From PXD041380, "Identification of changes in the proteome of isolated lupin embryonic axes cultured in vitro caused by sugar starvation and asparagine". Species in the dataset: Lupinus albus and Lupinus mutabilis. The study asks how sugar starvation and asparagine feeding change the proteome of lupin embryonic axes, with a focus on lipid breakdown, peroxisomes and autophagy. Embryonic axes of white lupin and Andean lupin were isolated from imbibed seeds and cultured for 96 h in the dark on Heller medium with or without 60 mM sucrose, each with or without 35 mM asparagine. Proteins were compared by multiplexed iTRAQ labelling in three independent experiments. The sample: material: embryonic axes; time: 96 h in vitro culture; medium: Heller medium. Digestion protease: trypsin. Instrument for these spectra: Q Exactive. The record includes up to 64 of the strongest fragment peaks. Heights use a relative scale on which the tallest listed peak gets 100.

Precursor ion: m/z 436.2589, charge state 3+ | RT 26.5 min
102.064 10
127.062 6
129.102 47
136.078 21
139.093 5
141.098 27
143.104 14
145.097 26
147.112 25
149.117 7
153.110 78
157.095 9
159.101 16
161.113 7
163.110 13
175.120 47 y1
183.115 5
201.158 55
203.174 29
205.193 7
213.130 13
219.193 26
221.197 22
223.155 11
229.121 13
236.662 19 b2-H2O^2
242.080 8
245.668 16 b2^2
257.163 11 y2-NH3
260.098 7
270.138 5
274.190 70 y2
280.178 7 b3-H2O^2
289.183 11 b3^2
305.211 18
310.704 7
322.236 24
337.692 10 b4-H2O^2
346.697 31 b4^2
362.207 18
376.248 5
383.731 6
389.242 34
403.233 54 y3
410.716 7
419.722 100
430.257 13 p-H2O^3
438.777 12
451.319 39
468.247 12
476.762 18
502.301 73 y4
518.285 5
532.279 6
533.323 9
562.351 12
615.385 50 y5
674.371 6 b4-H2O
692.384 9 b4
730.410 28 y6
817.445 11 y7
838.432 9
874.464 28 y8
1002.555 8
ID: [+304.2054]-KGSDLVEVR, probability 85%; K[+304.2054]GSDLVEVR, probability 10%
The doubt is over which residue is modified.
Mods: an iTRAQ 8-plex tag on the N-terminus
Calculated monoisotopic mass: 1305.7559 Da
Error: -0.8 ppm
Observed mass: 1305.755 Da